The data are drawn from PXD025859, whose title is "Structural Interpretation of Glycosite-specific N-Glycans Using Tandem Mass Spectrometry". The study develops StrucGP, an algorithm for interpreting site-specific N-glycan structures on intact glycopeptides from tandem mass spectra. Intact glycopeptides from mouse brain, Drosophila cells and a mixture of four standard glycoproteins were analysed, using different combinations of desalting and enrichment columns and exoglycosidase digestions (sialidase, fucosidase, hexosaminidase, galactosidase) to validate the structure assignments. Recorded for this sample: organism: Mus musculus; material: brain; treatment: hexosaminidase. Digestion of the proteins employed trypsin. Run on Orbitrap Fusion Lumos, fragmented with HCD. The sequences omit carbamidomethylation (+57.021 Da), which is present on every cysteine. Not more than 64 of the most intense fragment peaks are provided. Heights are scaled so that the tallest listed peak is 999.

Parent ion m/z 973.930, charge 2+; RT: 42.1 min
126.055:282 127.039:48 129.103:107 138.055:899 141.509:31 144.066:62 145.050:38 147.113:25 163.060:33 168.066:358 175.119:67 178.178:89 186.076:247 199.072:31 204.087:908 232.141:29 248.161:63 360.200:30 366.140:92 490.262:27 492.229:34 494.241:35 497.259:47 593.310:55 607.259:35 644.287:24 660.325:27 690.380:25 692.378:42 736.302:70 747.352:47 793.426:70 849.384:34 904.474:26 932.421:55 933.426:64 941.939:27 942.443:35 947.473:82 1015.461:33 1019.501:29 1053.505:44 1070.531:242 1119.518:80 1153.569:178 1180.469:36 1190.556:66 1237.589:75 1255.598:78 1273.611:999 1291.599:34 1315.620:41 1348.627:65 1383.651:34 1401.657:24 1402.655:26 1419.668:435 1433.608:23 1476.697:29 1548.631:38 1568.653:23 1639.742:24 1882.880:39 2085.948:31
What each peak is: [(175.119, "y1"), (1180.469, "y11"), (1568.653, "y15")]
Top candidate: LQHSMAVSASMEEGGCPR
Match confidence: tentative
Not ruled out: HSCGRNRECVAPNTCK at M+1 (speculative)
Precursor neutral mass: 1945.845 Da